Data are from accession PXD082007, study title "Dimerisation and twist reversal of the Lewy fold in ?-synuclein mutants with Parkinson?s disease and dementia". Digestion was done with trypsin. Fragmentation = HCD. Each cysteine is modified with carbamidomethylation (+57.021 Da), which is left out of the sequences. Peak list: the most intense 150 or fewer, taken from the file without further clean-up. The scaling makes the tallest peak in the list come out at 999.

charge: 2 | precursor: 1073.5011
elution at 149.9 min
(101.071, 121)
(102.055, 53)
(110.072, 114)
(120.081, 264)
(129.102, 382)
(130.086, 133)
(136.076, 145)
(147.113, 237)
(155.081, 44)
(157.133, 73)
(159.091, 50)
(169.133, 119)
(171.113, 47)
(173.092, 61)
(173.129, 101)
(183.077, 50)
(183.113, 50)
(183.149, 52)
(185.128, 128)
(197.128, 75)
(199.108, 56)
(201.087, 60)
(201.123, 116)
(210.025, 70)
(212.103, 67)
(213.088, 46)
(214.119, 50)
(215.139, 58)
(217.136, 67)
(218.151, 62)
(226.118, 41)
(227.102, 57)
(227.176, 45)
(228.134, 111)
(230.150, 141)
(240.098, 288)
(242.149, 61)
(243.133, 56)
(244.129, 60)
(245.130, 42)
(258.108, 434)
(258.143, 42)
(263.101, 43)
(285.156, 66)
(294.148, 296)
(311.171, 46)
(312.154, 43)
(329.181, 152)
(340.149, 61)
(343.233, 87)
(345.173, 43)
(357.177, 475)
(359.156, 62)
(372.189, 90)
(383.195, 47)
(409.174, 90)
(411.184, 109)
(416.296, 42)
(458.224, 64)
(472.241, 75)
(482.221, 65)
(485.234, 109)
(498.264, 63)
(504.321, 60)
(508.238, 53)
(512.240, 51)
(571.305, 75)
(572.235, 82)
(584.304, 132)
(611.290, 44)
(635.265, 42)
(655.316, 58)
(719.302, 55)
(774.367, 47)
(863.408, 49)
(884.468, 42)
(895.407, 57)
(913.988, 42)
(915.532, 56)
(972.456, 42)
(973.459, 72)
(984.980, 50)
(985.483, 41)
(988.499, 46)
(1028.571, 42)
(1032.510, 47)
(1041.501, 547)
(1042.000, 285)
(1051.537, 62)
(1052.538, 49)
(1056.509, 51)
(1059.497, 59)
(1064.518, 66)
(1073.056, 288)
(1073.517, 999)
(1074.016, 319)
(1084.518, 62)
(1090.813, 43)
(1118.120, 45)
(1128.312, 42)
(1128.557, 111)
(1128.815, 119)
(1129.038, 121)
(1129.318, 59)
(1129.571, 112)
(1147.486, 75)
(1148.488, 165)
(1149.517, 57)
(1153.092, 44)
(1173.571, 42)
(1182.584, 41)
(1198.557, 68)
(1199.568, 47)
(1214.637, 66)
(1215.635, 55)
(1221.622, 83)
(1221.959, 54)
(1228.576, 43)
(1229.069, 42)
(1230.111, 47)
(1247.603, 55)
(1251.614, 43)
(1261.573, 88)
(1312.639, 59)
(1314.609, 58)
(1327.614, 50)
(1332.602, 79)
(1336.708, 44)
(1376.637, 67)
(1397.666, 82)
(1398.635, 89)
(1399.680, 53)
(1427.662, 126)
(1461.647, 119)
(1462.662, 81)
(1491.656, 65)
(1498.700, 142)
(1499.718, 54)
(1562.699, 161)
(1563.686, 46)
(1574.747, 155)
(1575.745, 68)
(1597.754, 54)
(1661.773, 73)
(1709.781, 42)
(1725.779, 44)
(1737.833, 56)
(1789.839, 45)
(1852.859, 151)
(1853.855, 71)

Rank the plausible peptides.
(ac)-ASGVQVADEVCRIFYDM(ox)K, 0.99

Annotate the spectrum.
147.113: y1
294.148: y2
409.174: y3
572.235: y4
719.302: y5
988.499: y7
1247.603: y9
1376.637: y10
1491.656: y11
1562.699: y12
1661.773: y13
1789.839: y14
895.407: y14^2+
973.459: y16^2+
201.087: b2
258.108: b3
357.177: b4
485.234: b5
584.304: b6
1314.609: b12
1574.747: b14
1737.833: b15
1852.859: b16
129.102: y1-18
130.086: y1-17
230.150: y2-64
508.238: y4-64
1084.518: y8-64
1312.639: y10-64
1427.662: y11-64
1498.700: y12-64
183.077: b2-18
240.098: b3-18
173.092: a2
329.181: a4
1041.501: precursor-64^2+
226.118: SGV-18 internal
244.129: SGV internal
285.156: GVQ internal
372.189: SGVQ internal
101.071: immonium Q
102.055: immonium E
120.081: immonium F
136.076: immonium Y
1042.000: precursor-64^2+ iso1
1575.745: b14 iso1
1853.855: b16 iso1

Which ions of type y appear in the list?
y1, y2, y3, y4, y5, y7, y9, y10, y11, y12, y13, y14 and y16.

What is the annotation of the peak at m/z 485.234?
The peak at m/z 485.234 is assigned to b5, which represents the first 5 residues (ASGVQ), charge 1+.

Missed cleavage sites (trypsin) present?
Number missed: 1, directly after R12.